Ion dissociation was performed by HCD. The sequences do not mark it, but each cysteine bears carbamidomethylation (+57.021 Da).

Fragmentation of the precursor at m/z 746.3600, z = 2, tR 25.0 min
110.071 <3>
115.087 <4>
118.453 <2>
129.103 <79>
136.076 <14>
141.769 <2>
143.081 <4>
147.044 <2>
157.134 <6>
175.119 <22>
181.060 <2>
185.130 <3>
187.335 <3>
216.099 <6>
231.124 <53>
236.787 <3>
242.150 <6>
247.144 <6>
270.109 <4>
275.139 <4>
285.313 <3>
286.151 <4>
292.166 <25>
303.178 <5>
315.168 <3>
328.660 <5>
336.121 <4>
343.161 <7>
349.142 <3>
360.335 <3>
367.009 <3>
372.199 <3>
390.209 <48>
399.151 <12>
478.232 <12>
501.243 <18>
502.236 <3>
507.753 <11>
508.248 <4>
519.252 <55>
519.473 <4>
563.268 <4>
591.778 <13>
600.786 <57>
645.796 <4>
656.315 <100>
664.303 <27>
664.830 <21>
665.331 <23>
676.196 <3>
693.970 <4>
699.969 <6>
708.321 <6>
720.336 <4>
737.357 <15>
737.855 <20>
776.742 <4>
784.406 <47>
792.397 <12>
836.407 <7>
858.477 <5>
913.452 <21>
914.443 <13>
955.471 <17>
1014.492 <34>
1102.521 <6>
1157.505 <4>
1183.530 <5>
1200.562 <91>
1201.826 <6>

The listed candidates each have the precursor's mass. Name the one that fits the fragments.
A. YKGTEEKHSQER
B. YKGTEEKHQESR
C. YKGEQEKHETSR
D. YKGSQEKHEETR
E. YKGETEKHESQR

E. Matched b and y ion counts: 11 for A, 11 for B, 8 for C, 5 for D and 16 for E.

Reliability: confident
Interpreted peaks:
- immonium H, 110.071
- immonium Y, 136.076
- y1, 175.119
- int SQ, 216.099
- b2-NH3, 275.139
- y2-NH3, 286.151
- b2, 292.166
- y2, 303.178
- int KGE, 315.168
- y3-H2O, 372.199
- y3, 390.209
- b4, 478.232
- y4-H2O, 501.243
- y8^2, 507.753
- y4, 519.252
- y9-H2O^2, 563.268
- y10-H2O^2, 591.778
- y10^2, 600.786
- y5, 656.315
- y11^2, 664.830
- y11^2 M+1, 665.331
- b6, 708.321
- precursor-H2O^2, 737.357
- precursor-NH3^2, 737.855
- y6, 784.406
- y7, 913.452
- b8-H2O, 955.471
- y8, 1014.492
- b9, 1102.521
- y10-NH3, 1183.530
- y10, 1200.562